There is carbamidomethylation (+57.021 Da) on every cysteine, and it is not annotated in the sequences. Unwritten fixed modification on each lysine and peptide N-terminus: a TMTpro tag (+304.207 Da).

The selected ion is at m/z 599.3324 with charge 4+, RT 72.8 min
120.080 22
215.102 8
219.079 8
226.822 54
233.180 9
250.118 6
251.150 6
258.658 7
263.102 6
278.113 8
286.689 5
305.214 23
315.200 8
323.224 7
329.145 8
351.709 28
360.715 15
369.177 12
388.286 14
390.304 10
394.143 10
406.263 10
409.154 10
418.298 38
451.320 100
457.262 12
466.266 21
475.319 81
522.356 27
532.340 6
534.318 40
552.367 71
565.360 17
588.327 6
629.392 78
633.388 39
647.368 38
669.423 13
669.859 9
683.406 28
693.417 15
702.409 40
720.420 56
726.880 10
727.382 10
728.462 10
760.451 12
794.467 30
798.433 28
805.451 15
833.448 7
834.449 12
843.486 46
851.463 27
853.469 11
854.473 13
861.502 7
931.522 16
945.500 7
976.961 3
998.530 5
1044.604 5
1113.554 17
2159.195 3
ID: LGPGVDVNYMLHTQNK
Estimated probability: 99%
Other contenders: none
Monoisotopic mass: 2393.3022 Da; Error: -0.7 ppm; Matched intensity: 45%; Bond coverage: 14 of 15; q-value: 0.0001; Observed mass: 2393.300 Da; Stretches of unproven order: P3-G4
Fragment matches: 451.320: y1, 475.319: b2, 629.392: b4, 843.486: b6, 418.298: b1, 794.467: y4, 305.214: intact tag, 466.266: y5(2+), 565.360: y2, 931.522: y5, 693.417: y3, 457.262: y5-H2O(2+), 369.177: PGVD internal, 409.154: NYM internal, 728.462: b5, 727.382: y9(2+) iso1, 726.880: y9(2+), 390.304: a1, 669.859: y8(2+), 329.145: DVN internal, 278.113: NY internal, 215.102: VD internal, 250.118: NY-CO internal, 588.327: y7(2+), 251.150: LH internal, 1044.604: y6
Probably mixed in: TQVSMFDMTK (3+, m/z 599.32): 534.318: b2, 552.367: y2, 633.388: b3, 683.406: y3, 720.420: b4, 798.433: y4, 851.463: b5, 945.500: y5, 998.530: b6, 1113.554: b7

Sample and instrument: Digested with trypsin. Note that the instrument was Orbitrap Fusion Lumos.